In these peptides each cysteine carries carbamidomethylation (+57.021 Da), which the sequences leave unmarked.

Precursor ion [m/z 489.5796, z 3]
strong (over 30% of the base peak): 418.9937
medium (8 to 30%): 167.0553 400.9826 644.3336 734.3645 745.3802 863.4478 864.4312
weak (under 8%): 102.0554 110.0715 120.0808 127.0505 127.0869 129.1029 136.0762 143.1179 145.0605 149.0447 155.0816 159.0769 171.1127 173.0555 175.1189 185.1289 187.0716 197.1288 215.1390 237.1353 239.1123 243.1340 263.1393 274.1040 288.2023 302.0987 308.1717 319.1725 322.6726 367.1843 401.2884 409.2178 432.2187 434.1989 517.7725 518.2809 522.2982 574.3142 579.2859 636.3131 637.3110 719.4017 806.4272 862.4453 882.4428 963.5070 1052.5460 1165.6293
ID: DGELAVHTPIDGSR
Reliability: very high
Modifications: none
Chemical formula: C61H99N19O23
Matched intensity: 33%
Backbone bonds with an ion: 9 of 13
Neutral mass: 1465.717 Da
Order taken from the database: D1-G2, A5-V6, P9-I10, G12-S13
Labelled peaks: imm. E at 102.06; imm. H at 110.07; a2 at 145.06; b2 at 173.06; y1 at 175.12; a3 at 274.10; b3 at 302.10; internal AVH at 308.17; y3 at 319.17; y6++ at 322.67; internal AVHT at 409.22; y4 at 434.20; y10-H2O++ at 517.77; y11-H2O++ at 574.31; y6 at 644.33; y7 at 745.38; y8-H2O at 864.43; y8 at 882.44; y9-H2O at 963.51; y10 at 1052.55; y11 at 1165.63

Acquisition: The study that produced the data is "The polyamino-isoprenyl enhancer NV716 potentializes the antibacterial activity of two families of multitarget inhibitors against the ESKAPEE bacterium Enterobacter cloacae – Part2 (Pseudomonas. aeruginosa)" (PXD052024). Species of origin: Pseudomonas aeruginosa BWHPSA046. The sample: strain: PAO1; material: total cell lysate; extract: streptavidin enrichment of desthiobiotin-clicked proteins. The protease used was trypsin. Instrument = Q Exactive Plus. Note that fragments of known charge are reported as if singly charged.